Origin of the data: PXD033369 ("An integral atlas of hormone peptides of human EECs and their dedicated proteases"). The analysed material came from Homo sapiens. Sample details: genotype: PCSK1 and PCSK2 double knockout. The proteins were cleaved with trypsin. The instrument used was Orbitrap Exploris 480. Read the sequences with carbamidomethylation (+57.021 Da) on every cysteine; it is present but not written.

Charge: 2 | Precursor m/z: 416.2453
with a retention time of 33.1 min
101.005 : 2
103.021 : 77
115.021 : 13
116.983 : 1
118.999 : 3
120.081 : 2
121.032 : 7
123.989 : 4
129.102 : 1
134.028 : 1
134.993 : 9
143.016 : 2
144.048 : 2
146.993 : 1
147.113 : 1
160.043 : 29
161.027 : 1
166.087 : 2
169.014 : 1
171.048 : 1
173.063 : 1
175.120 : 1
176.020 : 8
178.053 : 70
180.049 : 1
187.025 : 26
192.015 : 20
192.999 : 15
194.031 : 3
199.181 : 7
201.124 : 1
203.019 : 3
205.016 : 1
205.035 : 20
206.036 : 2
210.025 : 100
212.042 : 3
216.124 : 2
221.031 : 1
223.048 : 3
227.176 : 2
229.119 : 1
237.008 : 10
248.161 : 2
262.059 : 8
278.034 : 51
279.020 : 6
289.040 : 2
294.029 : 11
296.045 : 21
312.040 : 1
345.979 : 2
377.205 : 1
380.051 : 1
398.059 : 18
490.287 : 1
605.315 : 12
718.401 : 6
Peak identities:
y5 605.32
a2 199.18
y6 718.40
y2 248.16
b2 227.18
y4 490.29
y1 147.11
y1-H2O 129.10
y3 377.21
Best candidate: LLDIETK [probable, 90%]
PTMs: none; Chemical formula: C37H66N8O13; Precursor error: +1.3 ppm; Intensity explained: 6%; Protein: Epidermal growth factor receptor kinase substrate 8-like protein 3 (EPS8L3, Q8TE67); Cleavage: one end was not made by the enzyme; Order not fixed by the main ion series: none